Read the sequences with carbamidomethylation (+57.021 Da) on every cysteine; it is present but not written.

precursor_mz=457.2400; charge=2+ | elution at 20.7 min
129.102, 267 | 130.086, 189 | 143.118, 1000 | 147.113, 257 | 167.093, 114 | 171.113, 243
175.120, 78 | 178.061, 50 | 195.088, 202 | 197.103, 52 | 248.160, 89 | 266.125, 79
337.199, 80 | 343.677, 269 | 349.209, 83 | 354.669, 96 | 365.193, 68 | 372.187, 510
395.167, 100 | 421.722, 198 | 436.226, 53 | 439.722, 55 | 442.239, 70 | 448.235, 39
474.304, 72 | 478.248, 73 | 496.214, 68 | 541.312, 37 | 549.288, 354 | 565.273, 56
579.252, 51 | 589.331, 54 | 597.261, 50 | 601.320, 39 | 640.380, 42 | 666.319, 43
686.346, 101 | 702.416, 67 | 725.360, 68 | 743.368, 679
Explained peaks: 147.11 is y1; 248.16 is y2; 349.21 is y3; 478.25 is y4; 549.29 is y5; 686.35 is y6; 343.68 is y6++; 743.37 is y7; 372.19 is y7++; 421.72 is y8++; 171.11 is b2; 365.19 is b4; 436.23 is b5; 565.27 is b6; 666.32 is b7; 129.10 is y1-H2O; 130.09 is y1-NH3; 725.36 is y7-H2O; 143.12 is a2; 337.20 is a4; 448.24 is precursor-H2O++; 167.09 is int(GH-CO); 195.09 is int(GH); 266.13 is int(GHA); 395.17 is int(GHAE)
Likeliest peptide: AVGHAETTK - secure, 99%
PTMs: none
Backbone bonds with an ion: 8 of 8
Termini: one end was not made by the enzyme

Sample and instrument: Sample organism: Dicentrarchus labrax. The peptides result from digestion with trypsin. Instrument for these spectra: Orbitrap Exploris 480.